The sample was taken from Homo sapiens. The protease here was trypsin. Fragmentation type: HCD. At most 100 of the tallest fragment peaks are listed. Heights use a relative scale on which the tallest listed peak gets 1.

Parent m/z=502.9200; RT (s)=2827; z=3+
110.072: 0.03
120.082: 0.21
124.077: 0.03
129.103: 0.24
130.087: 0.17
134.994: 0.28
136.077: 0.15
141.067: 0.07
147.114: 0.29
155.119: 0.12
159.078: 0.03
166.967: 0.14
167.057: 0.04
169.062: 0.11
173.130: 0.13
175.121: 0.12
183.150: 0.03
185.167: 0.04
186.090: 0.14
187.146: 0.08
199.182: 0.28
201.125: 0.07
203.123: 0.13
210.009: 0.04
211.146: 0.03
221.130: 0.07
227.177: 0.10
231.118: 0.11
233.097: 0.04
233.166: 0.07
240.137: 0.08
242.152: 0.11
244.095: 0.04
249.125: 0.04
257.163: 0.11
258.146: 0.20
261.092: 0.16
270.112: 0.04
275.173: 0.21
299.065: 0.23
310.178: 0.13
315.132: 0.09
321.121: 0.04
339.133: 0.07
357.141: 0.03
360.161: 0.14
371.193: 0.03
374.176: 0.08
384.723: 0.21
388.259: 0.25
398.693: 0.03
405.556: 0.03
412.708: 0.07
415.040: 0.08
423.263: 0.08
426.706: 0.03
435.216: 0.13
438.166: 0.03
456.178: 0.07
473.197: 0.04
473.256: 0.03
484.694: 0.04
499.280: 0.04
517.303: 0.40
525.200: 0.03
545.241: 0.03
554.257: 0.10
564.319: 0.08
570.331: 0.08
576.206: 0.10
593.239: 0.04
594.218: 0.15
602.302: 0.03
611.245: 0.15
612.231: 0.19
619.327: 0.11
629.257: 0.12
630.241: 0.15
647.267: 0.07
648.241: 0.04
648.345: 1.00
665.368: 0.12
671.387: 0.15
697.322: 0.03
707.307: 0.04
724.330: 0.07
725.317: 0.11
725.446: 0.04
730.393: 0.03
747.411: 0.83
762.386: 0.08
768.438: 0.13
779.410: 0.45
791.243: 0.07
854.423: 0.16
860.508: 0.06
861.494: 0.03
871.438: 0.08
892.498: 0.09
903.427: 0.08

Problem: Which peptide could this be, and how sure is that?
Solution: ANEGTSSIVMEIQK
Confidence: high

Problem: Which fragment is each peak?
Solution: y5 (648.345) | y6 (747.411) | y4 (517.303) | y1 (147.114) | y3 (388.259) | y1-H2O (129.103) | y2 (275.173) | y2-NH3 (258.146) | y1-NH3 (130.087) | b7-NH3 (630.241) | b2 (186.090) | int(VME) (360.161) | b7-H2O (629.257) | y2-H2O (257.163) | b2-NH3 (169.062) | b3 (315.132) | int(MEI) (374.176) | b5-NH3 (456.178) | b7 (647.267) | b5 (473.197) | int(EIQ) (371.193) | y6-NH3 (730.393)